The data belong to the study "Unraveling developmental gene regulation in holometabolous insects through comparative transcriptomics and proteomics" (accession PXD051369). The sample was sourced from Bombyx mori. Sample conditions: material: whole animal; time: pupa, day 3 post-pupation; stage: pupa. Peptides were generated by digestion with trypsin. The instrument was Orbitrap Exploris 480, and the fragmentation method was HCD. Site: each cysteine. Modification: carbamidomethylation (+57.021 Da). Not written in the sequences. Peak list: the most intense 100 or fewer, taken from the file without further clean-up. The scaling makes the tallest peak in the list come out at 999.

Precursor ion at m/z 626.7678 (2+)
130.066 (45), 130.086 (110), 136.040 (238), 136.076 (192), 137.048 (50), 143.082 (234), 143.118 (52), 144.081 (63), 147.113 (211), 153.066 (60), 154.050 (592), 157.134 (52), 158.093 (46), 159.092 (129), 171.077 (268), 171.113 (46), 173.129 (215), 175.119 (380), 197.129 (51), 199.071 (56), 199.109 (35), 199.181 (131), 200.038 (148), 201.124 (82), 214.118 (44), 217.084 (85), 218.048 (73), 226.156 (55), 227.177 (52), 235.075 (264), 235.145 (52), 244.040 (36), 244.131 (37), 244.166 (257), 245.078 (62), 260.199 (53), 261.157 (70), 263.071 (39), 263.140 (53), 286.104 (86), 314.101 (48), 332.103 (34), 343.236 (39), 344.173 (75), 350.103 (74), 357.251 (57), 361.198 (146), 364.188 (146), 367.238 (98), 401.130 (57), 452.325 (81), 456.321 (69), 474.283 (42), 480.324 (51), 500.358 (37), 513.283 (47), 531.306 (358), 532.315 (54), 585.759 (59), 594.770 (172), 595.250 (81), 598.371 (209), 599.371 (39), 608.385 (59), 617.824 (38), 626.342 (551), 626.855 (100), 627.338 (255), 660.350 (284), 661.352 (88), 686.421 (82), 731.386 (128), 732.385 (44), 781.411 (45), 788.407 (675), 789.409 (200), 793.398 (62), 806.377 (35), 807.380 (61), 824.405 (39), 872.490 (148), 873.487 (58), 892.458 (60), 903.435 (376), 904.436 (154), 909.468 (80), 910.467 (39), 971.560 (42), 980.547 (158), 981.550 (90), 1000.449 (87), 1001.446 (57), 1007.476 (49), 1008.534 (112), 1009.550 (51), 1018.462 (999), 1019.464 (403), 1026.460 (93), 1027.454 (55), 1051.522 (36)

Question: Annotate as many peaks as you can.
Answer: y1 +R = 175.119, y2 +W = 361.198, y3 +L = 474.283, y4 +G = 531.306, y5 +E = 660.350, y6 +A = 731.386, y7 +G = 788.407, y8 +D = 903.435, y9 +D = 1018.462, b2 +SM[Oxidation] = 235.075, b3 +D = 350.103, y1-NH3 = 158.093, y2-NH3 = 344.173, y9-H2O = 1000.449, b2-CH4SO = 171.077, b3-CH4SO = 286.104, b4-CH4SO = 401.130, precursor-CH4SO²⁺ = 594.770, imm. W = 159.092, y5 isotope = 661.352, y6 isotope = 732.385, y7 isotope = 789.409, y8 isotope = 904.436, y9-H2O isotope = 1001.446, y9 isotope = 1019.464

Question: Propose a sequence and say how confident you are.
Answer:
1) SM[Oxidation]DDGAEGLWR (0.99)
Further peaks fit a co-eluting peptide: RNPLNWQVPK (2+, m/z 626.35): y1 = 147.113, y2 = 244.166, y3 = 343.236, b6 = 781.411, b7 = 909.468, y8 = 981.550, b8 = 1008.534